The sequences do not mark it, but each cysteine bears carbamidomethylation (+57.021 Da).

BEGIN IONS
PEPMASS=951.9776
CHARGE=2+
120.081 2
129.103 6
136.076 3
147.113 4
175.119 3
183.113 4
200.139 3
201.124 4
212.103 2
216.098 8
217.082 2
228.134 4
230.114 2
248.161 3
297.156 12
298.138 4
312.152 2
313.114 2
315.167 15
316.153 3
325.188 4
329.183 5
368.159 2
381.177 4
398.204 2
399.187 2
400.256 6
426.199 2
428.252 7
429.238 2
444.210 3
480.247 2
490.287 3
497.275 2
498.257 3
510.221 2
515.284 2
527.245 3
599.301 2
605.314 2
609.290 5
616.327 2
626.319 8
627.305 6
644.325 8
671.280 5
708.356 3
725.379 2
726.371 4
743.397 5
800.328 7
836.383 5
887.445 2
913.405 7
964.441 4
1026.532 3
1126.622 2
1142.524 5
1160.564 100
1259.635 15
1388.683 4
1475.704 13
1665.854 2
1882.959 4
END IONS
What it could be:
* VTNLSEVPVQCADEITK	99%
Modifications: only the fixed ones
Elemental formula: C80H135N21O30S
Calculated mass: 1901.9404 Da
Error: +0.1 ppm
Backbone bonds with an ion: 12 of 16
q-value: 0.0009
Cleavage: one end was not made by the enzyme
Order taken from the database: V1-T2, P8-V9, C11-A12, E14-I15
Fragment matches: y1-H2O (129.103) | y1 (147.113) | b2-H2O (183.113) | internal NL-CO (200.139) | b2 (201.124) | internal TN (216.098) | internal SE (217.082) | internal NL (228.134) | y2 (248.161) | b3-H2O (297.156) | b3-NH3 (298.138) | b3 (315.167) | internal SEV (316.153) | internal PVQ (325.188) | internal TNL (329.183) | a4 (400.256) | b4 (428.252) | internal LSEV (429.238) | internal NLSE (444.210) | y4 (490.287) | b5-H2O (497.275) | b5-NH3 (498.257) | b5 (515.284) | y5 (605.314) | a6 (616.327) | b6-H2O (626.319) | b6-NH3 (627.305) | b6 (644.325) | internal PVQCAD (671.280) | b7-H2O (725.379) | b7-NH3 (726.371) | b7 (743.397) | y7 (836.383) | y8 (964.441) | y10 (1160.564) | y11 (1259.635) | y12 (1388.683) | y13 (1475.704)

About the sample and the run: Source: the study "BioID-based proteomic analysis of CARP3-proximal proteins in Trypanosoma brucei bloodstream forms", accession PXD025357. In terms of species, the sample is from Trypanosoma brucei. The sample: material: cells; time: bloodstream form. Protein digestion was performed with trypsin. The experiment used Q Exactive as its mass spectrometer. Peaks come from MaxQuant's processed lists, in which most multiply charged fragments are given as 1+.